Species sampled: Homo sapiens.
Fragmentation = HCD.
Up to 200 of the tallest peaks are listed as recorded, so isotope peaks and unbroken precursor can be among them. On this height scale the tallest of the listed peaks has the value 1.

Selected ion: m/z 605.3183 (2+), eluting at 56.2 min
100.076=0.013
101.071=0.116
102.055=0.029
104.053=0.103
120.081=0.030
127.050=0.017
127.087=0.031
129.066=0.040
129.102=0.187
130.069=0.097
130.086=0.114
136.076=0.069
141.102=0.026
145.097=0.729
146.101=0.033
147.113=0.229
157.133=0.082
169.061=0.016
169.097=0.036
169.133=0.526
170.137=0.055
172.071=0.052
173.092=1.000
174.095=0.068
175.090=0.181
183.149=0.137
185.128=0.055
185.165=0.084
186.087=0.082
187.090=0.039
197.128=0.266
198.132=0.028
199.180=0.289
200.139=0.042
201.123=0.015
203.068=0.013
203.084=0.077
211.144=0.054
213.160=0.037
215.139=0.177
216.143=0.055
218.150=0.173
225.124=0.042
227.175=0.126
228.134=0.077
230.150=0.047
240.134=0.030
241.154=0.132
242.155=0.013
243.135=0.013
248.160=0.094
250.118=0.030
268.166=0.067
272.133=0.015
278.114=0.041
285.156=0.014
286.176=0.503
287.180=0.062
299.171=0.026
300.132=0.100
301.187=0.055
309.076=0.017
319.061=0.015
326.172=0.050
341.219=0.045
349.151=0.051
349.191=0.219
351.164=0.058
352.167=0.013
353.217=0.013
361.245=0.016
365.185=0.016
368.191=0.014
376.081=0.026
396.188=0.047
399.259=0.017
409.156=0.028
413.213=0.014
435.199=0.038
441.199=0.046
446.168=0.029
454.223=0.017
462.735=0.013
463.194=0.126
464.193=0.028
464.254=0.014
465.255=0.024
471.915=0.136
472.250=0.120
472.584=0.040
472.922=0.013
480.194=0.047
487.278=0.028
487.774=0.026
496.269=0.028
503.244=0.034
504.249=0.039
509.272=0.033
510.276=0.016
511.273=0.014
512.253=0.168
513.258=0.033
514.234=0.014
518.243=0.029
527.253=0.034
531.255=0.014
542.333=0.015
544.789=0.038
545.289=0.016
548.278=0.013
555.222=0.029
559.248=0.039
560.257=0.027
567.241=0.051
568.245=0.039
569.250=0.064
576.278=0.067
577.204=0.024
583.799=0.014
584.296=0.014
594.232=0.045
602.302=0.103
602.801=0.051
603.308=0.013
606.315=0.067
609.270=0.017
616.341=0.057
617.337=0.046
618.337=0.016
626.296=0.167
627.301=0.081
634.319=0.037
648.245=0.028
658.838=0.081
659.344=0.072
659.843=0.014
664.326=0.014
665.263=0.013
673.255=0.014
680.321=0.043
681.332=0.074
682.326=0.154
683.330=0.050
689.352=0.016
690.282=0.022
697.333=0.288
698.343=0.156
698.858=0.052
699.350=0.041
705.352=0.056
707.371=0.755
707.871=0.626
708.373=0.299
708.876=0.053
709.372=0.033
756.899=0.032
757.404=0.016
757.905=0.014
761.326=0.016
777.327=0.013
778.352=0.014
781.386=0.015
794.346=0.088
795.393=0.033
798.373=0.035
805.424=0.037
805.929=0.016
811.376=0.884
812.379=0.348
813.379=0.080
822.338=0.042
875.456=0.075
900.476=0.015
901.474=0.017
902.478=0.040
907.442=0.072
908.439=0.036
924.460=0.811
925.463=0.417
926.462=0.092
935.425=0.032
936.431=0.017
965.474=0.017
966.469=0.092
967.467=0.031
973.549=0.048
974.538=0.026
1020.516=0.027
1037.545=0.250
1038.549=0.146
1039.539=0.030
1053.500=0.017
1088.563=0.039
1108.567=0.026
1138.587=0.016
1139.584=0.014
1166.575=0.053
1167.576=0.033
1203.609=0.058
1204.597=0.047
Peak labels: 147.11 y1, 218.15 y2, 349.19 y3, 512.25 y4, 626.30 y5, 697.33 y6, 811.38 y7, 924.46 y8, 462.74 y8++, 1037.55 y9, 173.09 b2, 286.18 b3, 399.26 b4, 129.10 y1-H2O, 130.09 y1-NH3, 200.14 y2-H2O, 201.12 y2-NH3, 609.27 y5-NH3, 794.35 y7-NH3, 907.44 y8-NH3, 454.22 y8-NH3++, 1020.52 y9-NH3, 268.17 b3-H2O, 145.10 a2, 157.13 int. AI-CO, 175.09 int. MA-CO, 185.13 int. AI, 186.09 int. NA, 199.18 int. IL-CO, 203.08 int. MA, 227.18 int. IL, 228.13 int. LN, 250.12 int. NY-CO, 278.11 int. NY, 299.17 int. LNA, 300.13 int. NAN, 341.22 int. ILN, 349.15 int. ANY, 409.16 int. NYM, 413.21 int. LNAN, 463.19 int. NANY, 480.19 int. ANYM, 104.05 immonium M, 136.08 immonium Y, 146.10 a2 13C, 174.10 b2 13C, 287.18 b3 13C, 464.19 int. NANY 13C, 513.26 y4 13C, 627.30 y5 13C, 812.38 y7 13C, 813.38 y7 13C2, 908.44 y8-NH3 13C, 925.46 y8 13C, 926.46 y8 13C2, 1038.55 y9 13C
Proposed peptides:
  TAILNANYMAK, probability 0.99
Mods: none | Formula: C53H88N14O16S | Error: -0.2 ppm | Explained intensity: 53% | From protein: Glycine dehydrogenase (decarboxylating), mitochondrial (GLDC, P23378) | Position in protein: 832-842